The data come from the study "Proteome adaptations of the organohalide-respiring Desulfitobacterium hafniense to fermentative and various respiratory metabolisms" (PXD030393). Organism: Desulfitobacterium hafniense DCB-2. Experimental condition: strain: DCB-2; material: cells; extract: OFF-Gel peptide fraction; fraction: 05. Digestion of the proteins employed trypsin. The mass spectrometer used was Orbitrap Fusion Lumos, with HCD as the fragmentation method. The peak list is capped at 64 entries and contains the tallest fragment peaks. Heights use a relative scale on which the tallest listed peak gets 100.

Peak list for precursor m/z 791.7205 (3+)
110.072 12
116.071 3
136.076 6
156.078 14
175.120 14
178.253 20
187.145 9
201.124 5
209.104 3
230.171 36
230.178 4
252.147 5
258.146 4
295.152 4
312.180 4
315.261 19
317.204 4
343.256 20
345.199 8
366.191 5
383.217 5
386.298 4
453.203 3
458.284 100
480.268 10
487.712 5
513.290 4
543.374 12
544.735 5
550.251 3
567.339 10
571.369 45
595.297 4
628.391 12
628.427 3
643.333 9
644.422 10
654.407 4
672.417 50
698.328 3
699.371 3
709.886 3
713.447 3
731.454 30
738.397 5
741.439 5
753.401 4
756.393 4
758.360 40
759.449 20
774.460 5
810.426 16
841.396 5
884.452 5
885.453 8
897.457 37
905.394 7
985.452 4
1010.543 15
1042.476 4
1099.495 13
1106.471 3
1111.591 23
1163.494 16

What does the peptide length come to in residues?
21 residues long.

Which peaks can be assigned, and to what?
mz,ion
175.120,y_1
312.180,y_2
383.217,y_3
567.339,y_5
753.401,y_7
810.426,y_8
897.457,y_9
1010.543,y_10
1111.591,y_11
317.204,b_1
480.268,b_2
643.333,b_3
758.360,b_4
905.394,b_5
1106.471,b_8
1163.494,b_9
295.152,y_2-NH3
366.191,y_3-NH3
841.396,b_5-CH4SO
985.452,b_7-CH4SO
1042.476,b_8-CH4SO
1099.495,b_9-CH4SO
258.146,int(GVT)
110.072,imm H
136.076,imm Y
230.171,intact tag

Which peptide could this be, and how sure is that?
{"(+229.16)-SYYDM(+15.99)SGGGVTLSGGEALAHR": "99%"}